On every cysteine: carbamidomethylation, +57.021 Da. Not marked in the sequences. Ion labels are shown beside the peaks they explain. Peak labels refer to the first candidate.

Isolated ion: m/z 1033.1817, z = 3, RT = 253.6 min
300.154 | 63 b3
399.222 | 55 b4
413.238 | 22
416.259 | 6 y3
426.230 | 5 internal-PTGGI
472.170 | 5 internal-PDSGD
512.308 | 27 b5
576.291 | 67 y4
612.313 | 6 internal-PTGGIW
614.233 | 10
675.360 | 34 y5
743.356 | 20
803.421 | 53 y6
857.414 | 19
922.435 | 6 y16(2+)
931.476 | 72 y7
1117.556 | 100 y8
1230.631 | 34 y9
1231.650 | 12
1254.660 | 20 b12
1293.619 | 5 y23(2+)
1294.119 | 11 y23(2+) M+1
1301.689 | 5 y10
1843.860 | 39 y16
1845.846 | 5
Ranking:
1. AEVVLPTGGIWMPDSGDAALWQQVCQLR	0.90
PTMs: only the fixed ones
Monoisotopic mass: 3096.5161 Da
Error: +2.3 ppm
Cleavages seen: 12 of 27
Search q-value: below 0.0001
Source protein: ATP phosphoribosyltransferase regulatory subunit (hisZ, Q88DD7)
Protein positions: 327-354
Organism: Pseudomonas putida
Measured neutral mass: 3096.523 Da
Order taken from the database: A1-V3, P6-M12, P13-A18, Q26-R28

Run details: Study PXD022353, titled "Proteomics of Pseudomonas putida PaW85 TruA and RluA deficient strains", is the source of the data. Taxonomy: Pseudomonas putida KT2440. Sample conditions: strain: PaW85 (KT2440 isogenic); material: whole cells; genotype: wild type; medium: M9 glucose + casamino acids; time: mid-log phase. Proteins were digested with trypsin. Measured on LTQ Orbitrap XL.